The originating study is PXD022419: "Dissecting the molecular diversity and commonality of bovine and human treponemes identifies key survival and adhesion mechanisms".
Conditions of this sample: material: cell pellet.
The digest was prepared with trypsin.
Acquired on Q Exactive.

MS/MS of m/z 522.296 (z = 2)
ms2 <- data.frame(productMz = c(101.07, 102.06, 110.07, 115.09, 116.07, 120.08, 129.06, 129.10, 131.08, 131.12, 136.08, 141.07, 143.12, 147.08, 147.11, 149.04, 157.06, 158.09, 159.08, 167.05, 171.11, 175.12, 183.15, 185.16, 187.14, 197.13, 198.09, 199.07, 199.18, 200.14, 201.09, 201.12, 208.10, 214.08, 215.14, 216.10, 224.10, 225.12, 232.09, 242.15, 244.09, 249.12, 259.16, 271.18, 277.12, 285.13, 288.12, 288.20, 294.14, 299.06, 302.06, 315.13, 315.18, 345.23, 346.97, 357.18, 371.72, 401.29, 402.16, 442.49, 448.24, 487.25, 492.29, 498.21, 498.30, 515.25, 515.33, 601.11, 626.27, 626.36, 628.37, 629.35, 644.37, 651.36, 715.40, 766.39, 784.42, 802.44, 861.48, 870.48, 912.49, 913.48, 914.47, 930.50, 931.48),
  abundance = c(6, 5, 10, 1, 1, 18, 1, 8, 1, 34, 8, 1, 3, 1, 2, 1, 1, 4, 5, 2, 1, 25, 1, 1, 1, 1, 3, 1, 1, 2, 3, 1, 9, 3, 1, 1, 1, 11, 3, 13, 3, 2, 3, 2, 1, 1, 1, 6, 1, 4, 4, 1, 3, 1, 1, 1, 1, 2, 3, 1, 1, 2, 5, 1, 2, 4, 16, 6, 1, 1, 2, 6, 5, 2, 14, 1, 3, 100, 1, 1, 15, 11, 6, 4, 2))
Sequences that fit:
1. LQSAENLLR (prob. 0.99)
Formula: C44H78N14O15
Explained intensity: 60%
Backbone bonds with an ion: 8 of 8
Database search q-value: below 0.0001
Order not shown by the fragments: none
Ions assigned:
101.07  Imm-Q
102.06  Imm-E
131.08  int SA-28
141.07  int SA-18
158.09  y1-17
159.08  int SA
175.12  y1
198.09  int QS-18
201.09  int AE
216.10  int QS
225.12  b2-17
242.15  b2
244.09  int EN
271.18  y2-17
288.12  int SAE
288.20  y2
315.13  int AEN
357.18  int ENL
401.29  y3
402.16  int SAEN
498.30  y4-17
515.33  y4
626.27  b6-17
626.36  y5-18
644.37  y5
715.40  y6
784.42  y7-18
802.44  y7
912.49  y8-18
913.48  y8-17
930.50  y8